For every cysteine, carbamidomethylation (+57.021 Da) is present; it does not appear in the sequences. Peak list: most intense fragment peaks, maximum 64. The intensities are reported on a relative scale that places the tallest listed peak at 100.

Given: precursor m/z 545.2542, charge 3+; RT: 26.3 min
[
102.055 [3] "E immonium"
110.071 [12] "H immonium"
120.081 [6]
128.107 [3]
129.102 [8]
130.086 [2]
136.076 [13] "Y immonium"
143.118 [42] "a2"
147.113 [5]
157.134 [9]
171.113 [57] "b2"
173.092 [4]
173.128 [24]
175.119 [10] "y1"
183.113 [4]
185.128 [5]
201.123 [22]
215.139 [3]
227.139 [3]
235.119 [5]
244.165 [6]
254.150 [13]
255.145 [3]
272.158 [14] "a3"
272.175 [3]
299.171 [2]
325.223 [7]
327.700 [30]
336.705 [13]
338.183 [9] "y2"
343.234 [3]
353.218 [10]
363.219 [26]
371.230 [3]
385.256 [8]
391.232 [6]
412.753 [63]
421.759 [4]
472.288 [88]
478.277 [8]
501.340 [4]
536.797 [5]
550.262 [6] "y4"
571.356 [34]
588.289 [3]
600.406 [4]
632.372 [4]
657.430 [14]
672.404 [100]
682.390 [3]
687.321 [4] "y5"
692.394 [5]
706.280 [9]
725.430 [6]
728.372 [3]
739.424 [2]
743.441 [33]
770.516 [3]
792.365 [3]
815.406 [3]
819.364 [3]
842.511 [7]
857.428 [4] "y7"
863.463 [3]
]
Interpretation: IGEM[Oxidation]ACVAVHPDYR
Estimated confidence: fairly high, 90%
Modified residues: oxidation on M4 | Calculated monoisotopic mass: 1632.7388 Da | Cleavages seen: 6 of 13 | Precursor neutral mass: 1632.741 Da | Residues whose order the peaks leave open: I1-G2, E3-V7, A8-V9, P11-D12

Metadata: The peptides result from digestion with trypsin. Mass spectrometer: Orbitrap Exploris 480. Fragmentation method: HCD.